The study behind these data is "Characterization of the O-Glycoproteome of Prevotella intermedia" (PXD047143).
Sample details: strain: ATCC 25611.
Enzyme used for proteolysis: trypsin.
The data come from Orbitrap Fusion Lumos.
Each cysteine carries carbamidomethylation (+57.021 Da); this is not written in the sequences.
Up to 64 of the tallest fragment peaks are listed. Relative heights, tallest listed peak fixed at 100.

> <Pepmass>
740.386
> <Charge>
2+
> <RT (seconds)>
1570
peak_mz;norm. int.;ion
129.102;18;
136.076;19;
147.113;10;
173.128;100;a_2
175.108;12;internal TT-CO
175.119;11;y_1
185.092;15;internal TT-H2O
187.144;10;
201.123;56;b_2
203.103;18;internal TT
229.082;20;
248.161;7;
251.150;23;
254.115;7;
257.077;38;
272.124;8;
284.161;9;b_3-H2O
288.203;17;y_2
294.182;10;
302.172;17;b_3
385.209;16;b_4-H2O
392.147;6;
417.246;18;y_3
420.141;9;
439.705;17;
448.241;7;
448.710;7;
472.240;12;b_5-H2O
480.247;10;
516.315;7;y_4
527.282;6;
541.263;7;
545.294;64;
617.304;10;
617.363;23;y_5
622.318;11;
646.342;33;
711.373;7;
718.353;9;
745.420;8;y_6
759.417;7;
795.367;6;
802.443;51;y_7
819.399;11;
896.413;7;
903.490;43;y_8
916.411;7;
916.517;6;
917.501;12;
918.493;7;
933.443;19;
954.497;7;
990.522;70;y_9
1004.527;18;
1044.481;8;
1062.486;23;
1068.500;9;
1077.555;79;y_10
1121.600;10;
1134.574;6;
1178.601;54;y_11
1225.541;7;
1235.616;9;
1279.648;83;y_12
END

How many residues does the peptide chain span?
It contains 14 residues.

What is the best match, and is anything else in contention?
TVTTSSTGQTVELR (high)

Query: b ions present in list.
b2 and b3.

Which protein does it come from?
Trypsin (CTM58_04345, A0A2M8TTV5), residues 499 to 512 (other genes whose proteins hold it: 13).